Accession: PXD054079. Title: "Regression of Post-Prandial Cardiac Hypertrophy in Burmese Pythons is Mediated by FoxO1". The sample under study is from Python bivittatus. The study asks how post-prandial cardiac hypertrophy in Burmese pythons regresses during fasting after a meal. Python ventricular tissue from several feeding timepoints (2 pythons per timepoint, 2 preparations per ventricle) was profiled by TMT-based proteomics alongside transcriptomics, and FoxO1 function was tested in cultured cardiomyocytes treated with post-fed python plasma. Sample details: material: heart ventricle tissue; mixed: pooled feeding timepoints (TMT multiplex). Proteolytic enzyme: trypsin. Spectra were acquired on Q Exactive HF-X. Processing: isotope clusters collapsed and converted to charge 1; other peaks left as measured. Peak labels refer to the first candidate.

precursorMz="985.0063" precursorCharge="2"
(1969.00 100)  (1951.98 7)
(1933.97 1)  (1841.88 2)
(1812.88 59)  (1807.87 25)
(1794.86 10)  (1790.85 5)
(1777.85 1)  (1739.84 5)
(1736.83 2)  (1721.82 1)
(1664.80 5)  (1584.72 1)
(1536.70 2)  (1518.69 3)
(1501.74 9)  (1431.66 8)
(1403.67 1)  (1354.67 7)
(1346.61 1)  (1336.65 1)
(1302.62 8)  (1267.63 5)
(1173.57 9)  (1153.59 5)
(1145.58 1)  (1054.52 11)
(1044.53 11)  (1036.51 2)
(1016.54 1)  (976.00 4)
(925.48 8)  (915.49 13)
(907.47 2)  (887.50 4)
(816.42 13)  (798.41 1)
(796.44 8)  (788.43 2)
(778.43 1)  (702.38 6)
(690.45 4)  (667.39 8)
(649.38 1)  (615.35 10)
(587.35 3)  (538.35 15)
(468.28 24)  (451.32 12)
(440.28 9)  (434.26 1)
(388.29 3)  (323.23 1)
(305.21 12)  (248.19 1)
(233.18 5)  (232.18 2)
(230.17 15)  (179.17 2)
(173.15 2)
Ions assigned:
y1+: 451.32
y2+: 538.35
y3+: 667.39
y4+: 796.44
y5+: 925.48
y6+: 1054.52
y7+: 1153.59
y8+: 1267.63
y9+: 1354.67
y10+: 1501.74
b1+: 468.28
b2+: 615.35
b3+: 702.38
b4+: 816.42
b5+: 915.49
b6+: 1044.53
b7+: 1173.57
b8+: 1302.62
b9+: 1431.66
b10+: 1518.69
y3-H2O+: 649.38
y4-H2O+: 778.43
y5-H2O+: 907.47
y6-H2O+: 1036.51
y9-H2O+: 1336.65
b4-H2O+: 798.41
a1+: 440.28
a2+: 587.35
a4+: 788.43
a5+: 887.50
a6+: 1016.54
a7+: 1145.58
a9+: 1403.67
precursor-H2O++: 976.00
precursor+: 1969.00
whole tag: 305.21
Best match: [TMTpro]-YFSNVEEEESK[TMTpro]
Est. probability: 99%
Calculated monoisotopic mass: 1967.9973 Da
Precursor mass error: +0.4 ppm
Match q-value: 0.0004
Protein match: Xin actin-binding repeat-containing protein 2 (XIRP2, A0A9F2R0K0)
Protein positions: 771-781
Observed mass: 1967.998 Da
Order not shown by the fragments: none